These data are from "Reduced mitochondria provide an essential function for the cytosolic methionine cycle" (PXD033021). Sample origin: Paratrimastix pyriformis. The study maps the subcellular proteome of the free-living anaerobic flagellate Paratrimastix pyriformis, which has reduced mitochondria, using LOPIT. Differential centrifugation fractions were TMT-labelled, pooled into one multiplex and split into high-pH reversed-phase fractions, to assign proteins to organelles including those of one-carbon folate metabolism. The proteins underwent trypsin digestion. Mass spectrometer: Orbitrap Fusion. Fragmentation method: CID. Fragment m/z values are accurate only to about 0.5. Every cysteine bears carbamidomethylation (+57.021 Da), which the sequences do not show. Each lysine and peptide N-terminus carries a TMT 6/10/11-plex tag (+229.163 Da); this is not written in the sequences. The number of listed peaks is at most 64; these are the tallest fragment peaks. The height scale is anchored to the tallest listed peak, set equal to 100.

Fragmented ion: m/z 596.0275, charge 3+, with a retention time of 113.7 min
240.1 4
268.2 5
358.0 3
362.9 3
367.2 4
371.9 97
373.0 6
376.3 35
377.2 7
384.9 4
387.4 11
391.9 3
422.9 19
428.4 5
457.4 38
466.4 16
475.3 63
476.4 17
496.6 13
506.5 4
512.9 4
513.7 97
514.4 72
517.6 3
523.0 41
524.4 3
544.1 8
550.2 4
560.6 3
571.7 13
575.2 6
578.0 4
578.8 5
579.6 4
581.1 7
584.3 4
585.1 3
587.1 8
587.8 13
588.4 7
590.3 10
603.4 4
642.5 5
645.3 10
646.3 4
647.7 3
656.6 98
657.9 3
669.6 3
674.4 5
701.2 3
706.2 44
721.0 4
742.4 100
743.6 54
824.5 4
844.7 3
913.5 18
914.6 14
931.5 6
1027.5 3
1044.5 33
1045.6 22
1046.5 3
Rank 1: QMANVASLPGIVK (confidence 99%)
Monoisotopic mass: 1785.0588 Da | Bonds covered: 9 of 12 | Precursor neutral mass: 1785.061 Da | Residues the ladder does not order: Q1-N4
Annotated peaks: y5 at 742.4, b11++ at 656.6, y5++ at 371.9, b8-H2O++ at 513.7, y2 at 475.3, y5 iso1 at 743.6, b12++ at 706.2, b8++ at 523.0, b7-H2O++ or y2-H2O at 457.4, y1 at 376.3, b8 at 1044.5, b8 iso1 at 1045.6, b6++ at 422.9, b7-H2O at 913.5, y2 iso1 at 476.4, b7++ at 466.4, b7-H2O iso1 at 914.6, b9++ at 571.7, b5++ at 387.4, precursor-H2O+++ at 590.3, y4 at 645.3, y1 iso1 at 377.2, y3 at 588.4, b7 at 931.5, y6++ at 428.4, b4 at 674.4, b8-NH3 at 1027.5